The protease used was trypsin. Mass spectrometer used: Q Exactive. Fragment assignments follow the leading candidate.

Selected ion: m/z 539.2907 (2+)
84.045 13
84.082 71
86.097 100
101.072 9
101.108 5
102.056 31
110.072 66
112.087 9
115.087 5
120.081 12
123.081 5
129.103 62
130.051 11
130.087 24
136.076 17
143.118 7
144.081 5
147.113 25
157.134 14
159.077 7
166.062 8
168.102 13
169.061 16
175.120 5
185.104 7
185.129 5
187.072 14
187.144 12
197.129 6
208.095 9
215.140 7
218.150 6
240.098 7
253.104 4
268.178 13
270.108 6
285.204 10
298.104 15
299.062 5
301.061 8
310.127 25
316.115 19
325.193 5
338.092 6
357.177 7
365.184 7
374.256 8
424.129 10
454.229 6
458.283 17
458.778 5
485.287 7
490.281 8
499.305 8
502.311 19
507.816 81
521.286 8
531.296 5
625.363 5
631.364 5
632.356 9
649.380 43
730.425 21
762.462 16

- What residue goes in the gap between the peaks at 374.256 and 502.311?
  The distance between the peaks is 128.055, which fits the residue mass of glutamine (Q), 128.059.

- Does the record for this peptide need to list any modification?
  Negative.

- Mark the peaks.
  147.113 y_1
218.150 y_2
374.256 y_3
502.311 y_4
649.380 y_5
325.193 y_5^2
762.462 y_6
187.072 b_2
316.115 b_3
129.103 y_1-H2O
130.087 y_1-NH3
485.287 y_4-NH3
632.356 y_5-NH3
169.061 b_2-H2O
298.104 b_3-H2O
102.056 a_1
159.077 a_2
84.045 imm E-H2O
84.082 imm K-NH3
86.097 imm L/I
101.072 imm Q
101.108 imm K
112.087 imm R-NH3
120.081 imm F

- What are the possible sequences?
  EGEIFQRAK (99%)

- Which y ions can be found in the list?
  y1, y2, y3, y4, y5 and y6.

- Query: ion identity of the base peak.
  m/z 86.097 is due to imm L/I, that is, the immonium ion of leucine or isoleucine.

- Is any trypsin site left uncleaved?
  Cleavage was missed after R7, for a total of 1.